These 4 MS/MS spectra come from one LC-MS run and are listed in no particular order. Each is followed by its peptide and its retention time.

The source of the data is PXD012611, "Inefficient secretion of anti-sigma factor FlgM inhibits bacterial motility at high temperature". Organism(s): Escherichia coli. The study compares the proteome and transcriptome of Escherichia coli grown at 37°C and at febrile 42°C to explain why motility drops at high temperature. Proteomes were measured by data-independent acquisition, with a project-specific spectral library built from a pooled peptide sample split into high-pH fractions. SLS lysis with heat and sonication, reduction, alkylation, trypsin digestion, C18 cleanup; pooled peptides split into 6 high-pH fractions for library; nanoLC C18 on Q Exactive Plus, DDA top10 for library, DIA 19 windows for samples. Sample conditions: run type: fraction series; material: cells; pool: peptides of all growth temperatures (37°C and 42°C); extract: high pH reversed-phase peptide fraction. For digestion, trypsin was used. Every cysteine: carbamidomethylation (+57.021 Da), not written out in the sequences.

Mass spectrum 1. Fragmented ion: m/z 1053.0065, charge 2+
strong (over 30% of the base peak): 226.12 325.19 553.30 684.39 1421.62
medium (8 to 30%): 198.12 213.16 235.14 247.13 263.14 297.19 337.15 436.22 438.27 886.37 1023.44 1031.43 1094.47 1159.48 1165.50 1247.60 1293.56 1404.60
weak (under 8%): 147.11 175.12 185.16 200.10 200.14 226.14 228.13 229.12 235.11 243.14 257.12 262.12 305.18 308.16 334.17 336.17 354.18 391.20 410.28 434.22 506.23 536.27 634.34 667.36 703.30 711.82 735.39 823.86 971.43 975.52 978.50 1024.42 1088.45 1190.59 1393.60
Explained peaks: y2 +DI at 247.13; y6 at 684.39; y12^2 at 667.36; b2 +VY at 263.14; b3 +A at 334.17; b4 +G at 391.20; b5 +N(+0.98) at 506.23; b8 +EHN at 886.37; b9 +H at 1023.44; b10 +A at 1094.47; b11 +A at 1165.50; b12 +Q at 1293.56; b13 +Q at 1421.62; b15^2 +PQ at 823.86; y2-H2O at 229.12; b13-NH3 at 1404.60; a2 at 235.14; internal-VL-CO at 185.16; internal-QP-CO at 198.12; internal-AQ at 200.10; internal-QV-CO at 200.14; internal-VL at 213.16; internal-QP at 226.12; internal-QV at 228.13; internal-YA at 235.11; internal-QQ at 257.12; internal-PQV at 325.19; internal-QQP at 354.18; internal-PQVL at 438.27; internal-PQVLD at 553.30
Match: VYAGN(+0.98)EHNHAAQQPQVLDI
Assignment confidence: fairly confident, 85%
Alternatives: VYAGNEHN(+0.98)HAAQQPQVLDI [doubtful, 10%]
Recorded at 45.6 min

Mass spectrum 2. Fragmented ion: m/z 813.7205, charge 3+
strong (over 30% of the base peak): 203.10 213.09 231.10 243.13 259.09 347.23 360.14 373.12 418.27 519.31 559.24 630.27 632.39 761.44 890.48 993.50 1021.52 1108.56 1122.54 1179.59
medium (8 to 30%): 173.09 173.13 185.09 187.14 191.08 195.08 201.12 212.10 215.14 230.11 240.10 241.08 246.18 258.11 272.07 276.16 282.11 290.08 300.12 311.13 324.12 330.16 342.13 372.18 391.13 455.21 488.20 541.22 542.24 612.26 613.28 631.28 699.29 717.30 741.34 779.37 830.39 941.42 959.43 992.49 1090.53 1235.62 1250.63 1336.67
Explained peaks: y2 +VK at 246.18; y3 +T at 347.23; y4 +A at 418.27; y5 +T at 519.31; y6 +L at 632.39; y7 +Q(+0.98) at 761.44; y8 +E at 890.48; y9 +M at 1021.52; y10 +S at 1108.56; y11 +A at 1179.59; y12 +A at 1250.63; b2 +TE at 231.10; b3 +Q(+0.98) at 360.14; b4 +Q at 488.20; b5 +A at 559.24; b6 +A at 630.27; b7 +S at 717.30; b8 +L at 830.39; b9 +E at 959.43; y4-NH3^2 at 201.12; b2-H2O at 213.09; b3-H2O at 342.13; b5-H2O at 541.22; b6-H2O at 612.26; b7-H2O at 699.29; b9-H2O at 941.42; a2 at 203.10; internal-TA at 173.09; internal-LT-CO at 187.14; internal-AAS-H2O at 212.10; internal-LT at 215.14; internal-AAS at 230.11; internal-EQ(+0.98)-H2O at 241.08; internal-LE at 243.13; internal-Q(+0.98)Q at 258.11; internal-EQ(+0.98) at 259.09; internal-SLE at 330.16; internal-LEE at 372.18
Match: TEQ(+0.98)QAASLEETAASMEQ(+0.98)LTATVK
Assignment confidence: confident, 98%
Recorded at 73.6 min

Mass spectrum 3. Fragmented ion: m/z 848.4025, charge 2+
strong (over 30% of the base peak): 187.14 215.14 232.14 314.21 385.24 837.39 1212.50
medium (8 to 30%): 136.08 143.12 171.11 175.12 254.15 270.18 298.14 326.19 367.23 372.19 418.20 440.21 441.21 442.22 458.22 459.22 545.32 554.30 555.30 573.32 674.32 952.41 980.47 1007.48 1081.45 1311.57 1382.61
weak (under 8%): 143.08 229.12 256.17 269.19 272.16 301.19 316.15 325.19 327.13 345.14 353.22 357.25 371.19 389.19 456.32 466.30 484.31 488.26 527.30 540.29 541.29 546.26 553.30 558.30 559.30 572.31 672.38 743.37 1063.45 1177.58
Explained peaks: y1 +R at 175.12; y2 +G at 232.14; y4 +AD at 418.20; y5 +Q at 546.26; y6 +Q at 674.32; y7 +Y at 837.39; y8 +N(+0.98) at 952.41; y9 +E at 1081.45; y10 +M at 1212.50; y11 +V at 1311.57; y12 +A at 1382.61; b2 +TL at 215.14; b3 +V at 314.21; b4 +A at 385.24; b5 +V at 484.31; y9-H2O at 1063.45; b4-H2O at 367.23; b5-H2O at 466.30; a2 at 187.14; a4 at 357.25; a5 at 456.32; internal-VA-CO at 143.12; internal-VA at 171.11; internal-VAV at 270.18; immonium Y at 136.08
Match: TLVAVMEN(+0.98)YQQADGR
Assignment confidence: confident, 99%
Recorded at 47.7 min

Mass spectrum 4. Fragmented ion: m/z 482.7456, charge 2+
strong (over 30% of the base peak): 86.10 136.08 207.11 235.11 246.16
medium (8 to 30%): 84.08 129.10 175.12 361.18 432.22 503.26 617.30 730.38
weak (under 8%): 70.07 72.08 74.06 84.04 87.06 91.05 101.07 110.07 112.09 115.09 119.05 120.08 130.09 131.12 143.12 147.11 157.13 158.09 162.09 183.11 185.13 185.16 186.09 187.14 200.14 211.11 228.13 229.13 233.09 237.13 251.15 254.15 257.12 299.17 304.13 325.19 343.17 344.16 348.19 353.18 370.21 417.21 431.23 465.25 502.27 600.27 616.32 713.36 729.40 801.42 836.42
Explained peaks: y1 +R at 175.12; y2 +A at 246.16; y3 +N(+0.98) at 361.18; y4 +A at 432.22; y5 +A at 503.26; y6 +N at 617.30; y7 +L at 730.38; y8 +A at 801.42; b2 +YA at 235.11; b3 +L at 348.19; y1-NH3 at 158.09; y2-NH3 at 229.13; y3-H2O at 343.17; y3-NH3 at 344.16; y6-NH3 at 600.27; y7-NH3 at 713.36; a2 at 207.11; internal-AL-CO at 157.13; internal-AL at 185.13; internal-NA at 186.09; internal-LN-CO at 200.14; internal-LN at 228.13; internal-NAA at 257.12; internal-ALN at 299.17; internal-ALNA at 370.21; immonium L/I at 86.10; immonium N at 87.06; immonium R-NH3 at 112.09; immonium Y at 136.08
Match: YALNAAN(+0.98)AR
Assignment confidence: confident, 99%
Recorded at 21.6 min